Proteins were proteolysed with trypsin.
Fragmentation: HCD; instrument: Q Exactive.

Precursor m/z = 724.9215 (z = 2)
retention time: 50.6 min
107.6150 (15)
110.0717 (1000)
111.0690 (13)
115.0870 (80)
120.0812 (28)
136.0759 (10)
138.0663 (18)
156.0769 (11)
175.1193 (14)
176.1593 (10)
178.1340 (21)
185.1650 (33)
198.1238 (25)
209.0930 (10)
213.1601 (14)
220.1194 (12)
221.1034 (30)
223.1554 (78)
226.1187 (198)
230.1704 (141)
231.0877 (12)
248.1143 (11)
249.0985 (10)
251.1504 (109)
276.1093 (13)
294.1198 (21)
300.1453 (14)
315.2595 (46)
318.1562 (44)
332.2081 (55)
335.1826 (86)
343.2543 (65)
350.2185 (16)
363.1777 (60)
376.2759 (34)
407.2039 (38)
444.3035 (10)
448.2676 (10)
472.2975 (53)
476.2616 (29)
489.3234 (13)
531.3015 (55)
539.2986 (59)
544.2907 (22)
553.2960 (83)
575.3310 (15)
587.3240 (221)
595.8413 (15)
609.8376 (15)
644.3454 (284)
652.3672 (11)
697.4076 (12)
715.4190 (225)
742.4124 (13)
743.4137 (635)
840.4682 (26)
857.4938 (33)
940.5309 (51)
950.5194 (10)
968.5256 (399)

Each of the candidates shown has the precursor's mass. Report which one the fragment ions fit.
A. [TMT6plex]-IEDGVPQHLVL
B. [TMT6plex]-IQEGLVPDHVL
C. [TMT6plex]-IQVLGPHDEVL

A

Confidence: 0.99
Peak identities: 110.0717 imm. H, 743.4137 b(5), 968.5256 b(7), 644.3454 b(4), 715.4190 a(5), 587.3240 b(3), 226.1187 int. PQ, 230.1704 intact tag, 251.1504 int. HL, 553.2960 b(8)(2+), 223.1554 int. HL-CO, 343.2543 b(1), 363.1777 int. PQH, 472.2975 b(2), 940.5309 a(7), 315.2595 a(1), 476.2616 int. PQHL, 840.4682 b(6), 198.1238 int. PQ-CO, 544.2907 b(8)-H2O(2+), 350.2185 int. HLV, 609.8376 b(9)(2+), 575.3310 int. PQHLV, 213.1601 y(2)-H2O, 950.5194 b(7)-H2O, 444.3035 a(2)